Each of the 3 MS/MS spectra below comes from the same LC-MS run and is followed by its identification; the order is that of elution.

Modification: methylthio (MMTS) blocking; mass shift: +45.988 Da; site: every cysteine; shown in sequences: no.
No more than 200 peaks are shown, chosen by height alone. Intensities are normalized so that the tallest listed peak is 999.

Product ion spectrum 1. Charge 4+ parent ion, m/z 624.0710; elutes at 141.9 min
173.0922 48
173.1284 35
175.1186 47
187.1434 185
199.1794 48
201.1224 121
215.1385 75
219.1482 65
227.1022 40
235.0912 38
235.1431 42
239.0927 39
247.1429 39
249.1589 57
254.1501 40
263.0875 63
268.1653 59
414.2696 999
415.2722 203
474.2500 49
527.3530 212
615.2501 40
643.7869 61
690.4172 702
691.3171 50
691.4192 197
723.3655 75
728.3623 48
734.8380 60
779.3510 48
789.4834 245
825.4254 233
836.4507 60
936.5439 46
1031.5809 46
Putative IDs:
1. SFHNEKPETESLSAFVYLPGLK - 0.90
Formula: C115H173N27O35
Theoretical neutral mass: 2492.2587 Da
From protein: Malate dehydrogenase, peroxisomal (MDH3, P32419)
Protein positions: 251-272
Organism: Saccharomyces cerevisiae
Stretches of unproven order: S1-E5, K6-S11, L12-A14, P19-K22
Assigned peaks: 173.1284 internal SL-CO, 201.1224 internal SL, 219.1482 internal FV-CO, 227.1022 internal PE, 235.0912 b4-NH3^2, 247.1429 internal FV, 268.1653 internal LPG, 414.2696 y4, 415.2722 y4 iso1, 527.3530 y5, 615.2501 b5, 643.7869 b11^2, 690.4172 y6, 691.3171 b12-H2O^2, 691.4192 y6 iso1, 734.8380 b13-H2O^2, 789.4834 y7, 936.5439 y8

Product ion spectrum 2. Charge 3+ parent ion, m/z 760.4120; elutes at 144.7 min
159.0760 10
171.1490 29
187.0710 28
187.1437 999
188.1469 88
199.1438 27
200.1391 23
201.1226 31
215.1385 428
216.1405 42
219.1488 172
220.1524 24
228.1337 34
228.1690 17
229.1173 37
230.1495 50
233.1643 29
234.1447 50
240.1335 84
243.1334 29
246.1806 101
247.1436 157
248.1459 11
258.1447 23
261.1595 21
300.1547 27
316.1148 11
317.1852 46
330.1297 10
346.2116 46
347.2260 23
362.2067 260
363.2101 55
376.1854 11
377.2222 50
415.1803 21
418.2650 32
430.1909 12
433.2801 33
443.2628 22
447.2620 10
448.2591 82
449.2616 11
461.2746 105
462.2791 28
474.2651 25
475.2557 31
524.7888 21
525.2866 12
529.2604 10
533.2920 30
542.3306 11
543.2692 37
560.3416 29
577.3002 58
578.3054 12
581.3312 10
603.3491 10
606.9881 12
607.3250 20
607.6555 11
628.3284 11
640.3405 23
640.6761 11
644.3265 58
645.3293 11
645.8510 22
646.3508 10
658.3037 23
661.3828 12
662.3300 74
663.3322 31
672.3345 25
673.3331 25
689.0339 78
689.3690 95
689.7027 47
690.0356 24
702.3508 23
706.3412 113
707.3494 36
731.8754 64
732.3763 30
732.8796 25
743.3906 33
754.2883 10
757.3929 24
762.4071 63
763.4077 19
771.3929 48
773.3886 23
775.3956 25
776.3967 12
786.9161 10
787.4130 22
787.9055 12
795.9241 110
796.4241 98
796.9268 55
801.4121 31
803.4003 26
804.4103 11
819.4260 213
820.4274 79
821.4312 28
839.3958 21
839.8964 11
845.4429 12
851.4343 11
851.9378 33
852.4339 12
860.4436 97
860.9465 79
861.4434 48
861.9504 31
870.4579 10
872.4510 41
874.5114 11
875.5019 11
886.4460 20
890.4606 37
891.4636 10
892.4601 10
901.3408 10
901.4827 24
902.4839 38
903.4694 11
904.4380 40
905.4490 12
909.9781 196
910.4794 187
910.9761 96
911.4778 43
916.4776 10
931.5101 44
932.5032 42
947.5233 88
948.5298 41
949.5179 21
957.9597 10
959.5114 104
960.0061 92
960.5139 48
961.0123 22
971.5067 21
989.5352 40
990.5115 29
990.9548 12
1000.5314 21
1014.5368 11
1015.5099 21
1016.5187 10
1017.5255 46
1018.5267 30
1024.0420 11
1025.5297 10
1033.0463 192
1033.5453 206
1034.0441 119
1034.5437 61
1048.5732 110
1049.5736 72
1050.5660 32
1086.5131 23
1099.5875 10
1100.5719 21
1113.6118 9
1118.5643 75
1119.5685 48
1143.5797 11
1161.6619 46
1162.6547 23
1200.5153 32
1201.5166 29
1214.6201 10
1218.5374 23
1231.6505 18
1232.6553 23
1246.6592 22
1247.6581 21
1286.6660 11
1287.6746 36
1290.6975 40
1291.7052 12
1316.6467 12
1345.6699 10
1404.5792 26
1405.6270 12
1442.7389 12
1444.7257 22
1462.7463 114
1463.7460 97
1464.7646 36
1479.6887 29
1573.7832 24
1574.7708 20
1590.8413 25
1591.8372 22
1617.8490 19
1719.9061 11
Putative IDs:
1. TIFVVEKGDEITKLEEAMVK - 0.99
Formula: C102H171N23O33S
Theoretical neutral mass: 2278.2130 Da
From protein: Eukaryotic translation initiation factor 3 subunit C (NIP1, P32497)
Protein positions: 774-793
Organism: Saccharomyces cerevisiae
Stretches of unproven order: T1-I2, G8-D9, V19-K20
Assigned peaks: 171.1490 internal VV-CO, 187.1437 a2, 188.1469 a2 iso1, 199.1438 internal VV, 201.1226 internal VE-CO, 215.1385 b2, 216.1405 b2 iso1, 219.1488 internal FV-CO, 220.1524 internal FV-CO iso1, 228.1690 y2-H2O, 229.1173 internal VE, 230.1495 internal TK, 233.1643 internal IF-CO, 240.1335 internal EK-H2O, 243.1334 internal EI, 246.1806 y2, 247.1436 internal FV, 248.1459 internal FV iso1, 258.1447 internal EK, 261.1595 internal IF, 330.1297 internal EEA, 346.2116 internal FVV, 362.2067 b3, 363.2101 b3 iso1, 377.2222 y3, 415.1803 internal GDEI, 430.1909 internal EKGD, 433.2801 a4, 443.2628 b4-H2O, 448.2591 y4, 449.2616 y4 iso1, 461.2746 b4, 462.2791 b4 iso1, 474.2651 y8^2, 475.2557 internal FVVE, 524.7888 y9^2, 525.2866 y9^2 iso1, 542.3306 b5-H2O, 560.3416 b5, 577.3002 y5, 578.3054 y5 iso1, 581.3312 y10^2, 607.3250 b11-H2O^2, 645.8510 y11^2, 646.3508 y11^2 iso1, 689.0339 y18^3, 689.3690 y18^3 iso1, 689.7027 y18^3 iso2, 690.0356 y18^3 iso3, 706.3412 y6, 707.3494 y6 iso1, 731.8754 y13^2, 732.3763 y13^2 iso1, 732.8796 y13^2 iso2, 786.9161 y14-H2O^2, 787.4130 y14-NH3^2, 795.9241 y14^2, 796.4241 y14^2 iso1, 796.9268 y14^2 iso2, 801.4121 y7-H2O, 819.4260 y7, 820.4274 y7 iso1, 821.4312 y7 iso2, 851.4343 y15-H2O^2, 851.9378 y15-NH3^2, 852.4339 y15-NH3^2 iso1, 860.4436 y15^2, 860.9465 y15^2 iso1, 861.4434 y15^2 iso2, 861.9504 y15^2 iso3, 909.9781 y16^2, 910.4794 y16^2 iso1, 910.9761 y16^2 iso2, 911.4778 y16^2 iso3, 916.4776 b16^2, 947.5233 y8, 948.5298 y8 iso1, 959.5114 y17^2, 960.0061 y17^2 iso1, 960.5139 y17^2 iso2, 961.0123 y17^2 iso3, 989.5352 b9, 1017.5255 b18^2, 1024.0420 y18-H2O^2, 1033.0463 y18^2, 1033.5453 y18^2 iso1, 1034.0441 y18^2 iso2, 1034.5437 y18^2 iso3, 1048.5732 y9, 1049.5736 y9 iso1, 1118.5643 b10, 1119.5685 b10 iso1, 1161.6619 y10, 1214.6201 b11-NH3, 1231.6505 b11, 1232.6553 b11 iso1, 1290.6975 y11, 1291.7052 y11 iso1, 1444.7257 y13-H2O, 1462.7463 y13, 1463.7460 y13 iso1, 1590.8413 y14, 1591.8372 y14 iso1

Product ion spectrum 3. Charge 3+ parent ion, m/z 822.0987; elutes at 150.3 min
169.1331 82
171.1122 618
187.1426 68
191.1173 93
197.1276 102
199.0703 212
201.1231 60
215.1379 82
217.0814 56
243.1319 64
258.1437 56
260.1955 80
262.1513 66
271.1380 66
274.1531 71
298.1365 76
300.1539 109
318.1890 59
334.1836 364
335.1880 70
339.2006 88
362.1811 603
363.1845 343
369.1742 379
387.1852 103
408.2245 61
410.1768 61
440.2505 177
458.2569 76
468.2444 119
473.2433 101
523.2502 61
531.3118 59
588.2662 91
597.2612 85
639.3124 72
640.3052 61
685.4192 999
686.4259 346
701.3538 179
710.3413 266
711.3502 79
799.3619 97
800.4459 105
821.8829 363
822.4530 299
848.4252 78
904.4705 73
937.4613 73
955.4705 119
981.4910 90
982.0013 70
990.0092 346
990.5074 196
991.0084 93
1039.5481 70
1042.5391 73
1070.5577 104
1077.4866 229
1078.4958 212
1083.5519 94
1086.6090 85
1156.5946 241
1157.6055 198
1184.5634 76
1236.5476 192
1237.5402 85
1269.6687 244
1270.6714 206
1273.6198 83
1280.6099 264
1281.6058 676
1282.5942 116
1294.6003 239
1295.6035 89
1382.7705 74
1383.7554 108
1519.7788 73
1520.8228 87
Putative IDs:
1. GLESVATDATHLLNNQDPLNTIK - 0.90
Formula: C105H174N30O38
Theoretical neutral mass: 2463.2605 Da
From protein: Sulfite reductase [NADPH] subunit beta (MET5, P47169)
Protein positions: 40-62
Organism: Saccharomyces cerevisiae
Stretches of unproven order: G1-L2, A6-H11, N15-Q16, P18-T21, I22-K23
Assigned peaks: 171.1122 b2, 258.1437 internal SVA, 260.1955 y2, 300.1539 b3, 369.1742 b4-H2O, 387.1852 b4, 458.2569 y4-NH3, 468.2444 b5-H2O, 685.4192 y6, 686.4259 y6 iso1, 800.4459 y7, 981.4910 y18-NH3^2, 982.0013 y18-NH3^2 iso1, 990.0092 y18^2, 990.5074 y18^2 iso1, 991.0084 y18^2 iso2, 1039.5481 y19^2, 1042.5391 y9, 1156.5946 y10, 1157.6055 y10 iso1, 1269.6687 y11, 1270.6714 y11 iso1, 1382.7705 y12

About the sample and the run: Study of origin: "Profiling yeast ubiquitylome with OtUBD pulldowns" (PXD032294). Organism: Saccharomyces cerevisiae. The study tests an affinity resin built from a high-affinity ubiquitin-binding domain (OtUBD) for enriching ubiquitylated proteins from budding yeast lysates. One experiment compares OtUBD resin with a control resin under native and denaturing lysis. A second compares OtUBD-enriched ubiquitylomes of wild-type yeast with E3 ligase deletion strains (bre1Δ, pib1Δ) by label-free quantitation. Conditions of this sample: material: whole cell lysate, affinity pulldown eluate; medium: YPD; time: mid-exponential phase. Proteins were cut into peptides with trypsin. Data were collected on Q Exactive.